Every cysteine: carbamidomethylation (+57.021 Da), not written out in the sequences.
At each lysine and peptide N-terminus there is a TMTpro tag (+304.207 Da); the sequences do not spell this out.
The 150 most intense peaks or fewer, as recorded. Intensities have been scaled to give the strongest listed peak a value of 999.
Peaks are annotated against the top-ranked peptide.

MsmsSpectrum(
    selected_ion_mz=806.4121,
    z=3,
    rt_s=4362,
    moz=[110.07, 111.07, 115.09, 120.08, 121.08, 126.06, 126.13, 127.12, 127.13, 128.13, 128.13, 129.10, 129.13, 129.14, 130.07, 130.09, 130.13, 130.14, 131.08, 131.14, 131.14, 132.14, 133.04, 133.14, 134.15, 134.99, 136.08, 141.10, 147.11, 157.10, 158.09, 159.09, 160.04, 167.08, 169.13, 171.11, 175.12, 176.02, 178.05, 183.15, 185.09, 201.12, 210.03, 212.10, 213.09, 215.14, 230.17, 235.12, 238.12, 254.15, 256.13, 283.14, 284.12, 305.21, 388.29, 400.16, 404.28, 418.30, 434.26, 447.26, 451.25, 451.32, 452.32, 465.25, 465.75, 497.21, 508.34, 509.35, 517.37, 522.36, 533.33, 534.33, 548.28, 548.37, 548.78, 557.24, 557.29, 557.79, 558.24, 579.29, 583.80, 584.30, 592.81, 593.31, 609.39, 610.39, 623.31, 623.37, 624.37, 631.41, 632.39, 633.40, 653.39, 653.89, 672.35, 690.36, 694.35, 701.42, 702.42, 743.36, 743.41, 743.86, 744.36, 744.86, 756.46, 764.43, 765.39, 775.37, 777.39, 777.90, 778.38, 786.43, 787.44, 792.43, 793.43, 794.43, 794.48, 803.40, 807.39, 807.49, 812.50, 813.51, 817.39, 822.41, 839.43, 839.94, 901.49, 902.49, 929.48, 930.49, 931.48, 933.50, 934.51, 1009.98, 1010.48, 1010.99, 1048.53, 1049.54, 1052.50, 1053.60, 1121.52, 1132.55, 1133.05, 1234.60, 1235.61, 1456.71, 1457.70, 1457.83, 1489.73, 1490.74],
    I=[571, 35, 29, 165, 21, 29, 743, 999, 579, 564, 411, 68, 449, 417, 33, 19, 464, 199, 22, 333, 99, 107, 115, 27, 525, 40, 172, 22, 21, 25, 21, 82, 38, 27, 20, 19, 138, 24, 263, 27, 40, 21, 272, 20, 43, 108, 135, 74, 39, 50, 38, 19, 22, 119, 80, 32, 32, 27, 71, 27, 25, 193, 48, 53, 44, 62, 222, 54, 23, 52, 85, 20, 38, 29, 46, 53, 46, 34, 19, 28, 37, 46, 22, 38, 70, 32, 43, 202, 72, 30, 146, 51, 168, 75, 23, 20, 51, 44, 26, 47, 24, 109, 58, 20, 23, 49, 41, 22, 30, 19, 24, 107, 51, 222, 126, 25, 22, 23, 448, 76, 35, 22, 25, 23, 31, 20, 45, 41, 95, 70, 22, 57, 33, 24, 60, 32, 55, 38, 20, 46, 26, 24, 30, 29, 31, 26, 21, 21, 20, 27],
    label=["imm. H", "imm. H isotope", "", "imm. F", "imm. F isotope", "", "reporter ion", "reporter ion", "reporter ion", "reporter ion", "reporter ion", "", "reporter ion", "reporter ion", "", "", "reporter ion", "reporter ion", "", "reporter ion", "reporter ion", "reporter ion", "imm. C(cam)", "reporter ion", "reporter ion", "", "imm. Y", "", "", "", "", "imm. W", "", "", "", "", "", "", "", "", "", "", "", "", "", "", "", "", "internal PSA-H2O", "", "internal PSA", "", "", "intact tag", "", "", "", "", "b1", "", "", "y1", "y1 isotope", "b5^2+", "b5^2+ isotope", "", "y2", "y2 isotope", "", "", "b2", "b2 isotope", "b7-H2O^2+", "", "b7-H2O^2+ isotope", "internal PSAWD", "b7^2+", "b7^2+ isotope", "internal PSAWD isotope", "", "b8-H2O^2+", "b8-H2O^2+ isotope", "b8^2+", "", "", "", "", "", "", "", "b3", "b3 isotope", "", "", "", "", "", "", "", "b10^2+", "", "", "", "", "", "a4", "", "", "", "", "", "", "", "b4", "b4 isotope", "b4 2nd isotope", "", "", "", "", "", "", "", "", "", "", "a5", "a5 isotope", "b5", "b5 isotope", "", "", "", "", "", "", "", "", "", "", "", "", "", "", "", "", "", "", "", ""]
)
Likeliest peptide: EVVCHPSAWDFYNGK, very strong, 99%
Theoretical neutral mass: 2416.2131 Da | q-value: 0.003 | From protein: Angiotensin-converting enzyme (Ace, P09470) | Residues: 959-973 | Organism: Mus musculus | Measured neutral mass: 2416.214 Da | Stretches of unproven order: P6-S7, W9-D10, F11-N13

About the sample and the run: Species in the dataset: Acyrthosiphon pisum and Mus musculus. Sample details: material: tissue membrane protein fraction (pooled TMT mix of six tissues); tmt channels: kidney, heart, brain, liver, brown adipose tissue, white adipose tissue (2 replicates each), tissue mixture; extract: SDC-ACE enriched de-palmitoylated peptides; method: TMTpro labelling, high pH RP fractionation, Orbitrap Exploris 480, HCD; fraction: high pH fraction 05. Peptides were generated by digestion with trypsin. Fragmentation was done with HCD.